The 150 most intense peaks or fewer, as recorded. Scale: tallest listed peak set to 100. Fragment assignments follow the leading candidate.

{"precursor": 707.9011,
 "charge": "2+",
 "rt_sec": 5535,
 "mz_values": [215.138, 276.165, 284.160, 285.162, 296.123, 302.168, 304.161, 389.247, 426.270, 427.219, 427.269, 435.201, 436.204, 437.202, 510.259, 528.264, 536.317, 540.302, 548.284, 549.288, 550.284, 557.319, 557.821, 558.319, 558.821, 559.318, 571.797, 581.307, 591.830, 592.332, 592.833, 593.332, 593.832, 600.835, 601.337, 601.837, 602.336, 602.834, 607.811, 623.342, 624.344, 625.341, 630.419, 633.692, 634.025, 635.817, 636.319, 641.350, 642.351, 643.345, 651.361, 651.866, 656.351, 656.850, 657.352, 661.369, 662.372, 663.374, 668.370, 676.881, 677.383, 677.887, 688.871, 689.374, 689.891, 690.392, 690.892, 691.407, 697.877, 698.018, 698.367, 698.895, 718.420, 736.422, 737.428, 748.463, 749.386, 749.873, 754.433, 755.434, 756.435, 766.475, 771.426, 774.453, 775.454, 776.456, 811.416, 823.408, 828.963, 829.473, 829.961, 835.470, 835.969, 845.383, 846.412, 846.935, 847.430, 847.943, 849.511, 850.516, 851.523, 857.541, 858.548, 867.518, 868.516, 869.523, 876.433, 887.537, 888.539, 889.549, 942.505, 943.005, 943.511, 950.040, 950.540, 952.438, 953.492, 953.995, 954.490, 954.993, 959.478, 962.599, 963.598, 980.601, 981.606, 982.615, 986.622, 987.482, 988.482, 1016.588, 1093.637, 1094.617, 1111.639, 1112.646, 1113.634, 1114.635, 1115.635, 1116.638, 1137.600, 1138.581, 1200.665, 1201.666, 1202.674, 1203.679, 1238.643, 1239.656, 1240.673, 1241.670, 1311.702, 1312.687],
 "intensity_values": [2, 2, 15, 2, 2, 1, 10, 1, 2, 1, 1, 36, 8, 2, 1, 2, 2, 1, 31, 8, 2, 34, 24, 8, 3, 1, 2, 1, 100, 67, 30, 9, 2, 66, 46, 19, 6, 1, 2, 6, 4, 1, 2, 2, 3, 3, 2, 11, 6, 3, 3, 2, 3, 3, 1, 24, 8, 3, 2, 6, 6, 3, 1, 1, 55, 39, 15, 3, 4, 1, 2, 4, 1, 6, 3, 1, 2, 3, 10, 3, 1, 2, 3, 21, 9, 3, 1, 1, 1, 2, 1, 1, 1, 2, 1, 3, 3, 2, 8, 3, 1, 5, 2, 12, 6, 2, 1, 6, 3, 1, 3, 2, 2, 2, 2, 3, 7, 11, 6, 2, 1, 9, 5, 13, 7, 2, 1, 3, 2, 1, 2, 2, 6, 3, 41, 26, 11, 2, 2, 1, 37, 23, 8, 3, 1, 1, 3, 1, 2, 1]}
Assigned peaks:
304.161 → y2 +ER
435.201 → y3 +M
548.284 → y4 +L
661.369 → y5 +L
774.453 → y6 +L
887.537 → y7 +I
1016.588 → y8 +E
1113.634 → y9 +P
557.319 → y9^2
1200.665 → y10 +S
600.835 → y10^2
651.361 → y11^2 +T
215.138 → b2 +LT
302.168 → b3 +S
528.264 → b5 +PE
641.350 → b6 +I
754.433 → b7 +L
867.518 → b8 +L
980.601 → b9 +L
1111.639 → b10 +M
1240.673 → b11 +E
591.830 → y10-H2O^2
284.160 → b3-H2O
510.259 → b5-H2O
623.342 → b6-H2O
736.422 → b7-H2O
849.511 → b8-H2O
962.599 → b9-H2O
1093.637 → b10-H2O
698.895 → p-H2O^2
427.219 → int. SPEI
285.162 → b3-H2O+i
436.204 → y3+i
549.288 → y4+i
557.821 → y9^2+i
558.319 → y9^2+2i
558.821 → y9^2+3i
592.332 → y10-H2O^2+i
592.833 → y10-H2O^2+2i
593.332 → y10-H2O^2+3i
601.337 → y10^2+i
601.837 → y10^2+2i
602.336 → y10^2+3i
624.344 → b6-H2O+i
642.351 → b6+i
651.866 → y11^2+i
662.372 → y5+i
663.374 → y5+2i
737.428 → b7-H2O+i
755.434 → b7+i
756.435 → b7+2i
775.454 → y6+i
776.456 → y6+2i
850.516 → b8-H2O+i
851.523 → b8-H2O+2i
868.516 → b8+i
869.523 → b8+2i
888.539 → y7+i
889.549 → y7+2i
963.598 → b9-H2O+i
981.606 → b9+i
982.615 → b9+2i
1112.646 → b10+i
1114.635 → y9+i
1115.635 → y9+2i
1116.638 → y9+3i
1201.666 → y10+i
1202.674 → y10+2i
1203.679 → y10+3i
1241.670 → b11+i
Match: LTSPEILLLMER [near certain, 99%]
Calculated mass: 1413.7901 Da
Bonds covered: 11 of 11
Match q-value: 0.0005
Probable second peptide in the scan: VVNLSEFSFLTR, 2+, precursor 706.38. Ions: y2 276.165, y3 389.247, b4 426.270, y4 536.317, y11 1312.687

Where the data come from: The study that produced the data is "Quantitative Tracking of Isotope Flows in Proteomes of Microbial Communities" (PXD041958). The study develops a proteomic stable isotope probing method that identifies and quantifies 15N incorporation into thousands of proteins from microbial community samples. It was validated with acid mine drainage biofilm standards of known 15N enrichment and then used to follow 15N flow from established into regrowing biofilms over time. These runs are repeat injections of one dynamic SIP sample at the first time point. Conditions of this sample: organism: acid mine drainage microbial community; material: biofilm; time: time point 0; setting: laboratory bioreactor, 40 °C, aerobic. Digestion enzyme: trypsin. Mass spectrometer: LTQ Orbitrap Velos. Fragmentation method: CID.